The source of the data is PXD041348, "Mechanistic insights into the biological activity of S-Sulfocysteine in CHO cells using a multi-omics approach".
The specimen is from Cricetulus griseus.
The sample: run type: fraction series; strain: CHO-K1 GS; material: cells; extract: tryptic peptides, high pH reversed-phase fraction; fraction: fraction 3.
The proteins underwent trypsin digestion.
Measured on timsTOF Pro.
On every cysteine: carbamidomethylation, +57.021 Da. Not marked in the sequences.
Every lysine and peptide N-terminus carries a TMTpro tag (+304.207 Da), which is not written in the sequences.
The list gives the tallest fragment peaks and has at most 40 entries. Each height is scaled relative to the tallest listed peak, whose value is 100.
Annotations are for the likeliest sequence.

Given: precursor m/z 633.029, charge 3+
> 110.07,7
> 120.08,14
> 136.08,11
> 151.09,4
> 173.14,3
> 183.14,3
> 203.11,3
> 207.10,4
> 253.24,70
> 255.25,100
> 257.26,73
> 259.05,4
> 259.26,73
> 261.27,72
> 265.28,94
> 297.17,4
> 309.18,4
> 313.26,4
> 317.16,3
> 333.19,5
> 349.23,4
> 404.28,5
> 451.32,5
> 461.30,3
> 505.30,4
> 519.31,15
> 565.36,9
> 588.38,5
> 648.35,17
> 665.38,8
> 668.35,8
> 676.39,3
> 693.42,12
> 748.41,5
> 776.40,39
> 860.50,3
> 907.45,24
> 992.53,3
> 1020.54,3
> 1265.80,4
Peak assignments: 776.40 is b4, 907.45 is b5, 648.35 is b3, 519.31 is b2, 693.42 is y3, 565.36 is y2, 451.32 is y1, 404.28 is b1, 748.41 is a4, 1020.54 is b6, 676.39 is y3-NH3
Candidate: VDEQMLAIQNK, 99%
Molecular formula: C70[13C]14H143N17[15N]4O25S; Theoretical neutral mass: 1896.0636 Da; Explained intensity: 19%; Backbone bonds with an ion: 9 of 10; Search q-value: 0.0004; Precursor neutral mass: 1896.065 Da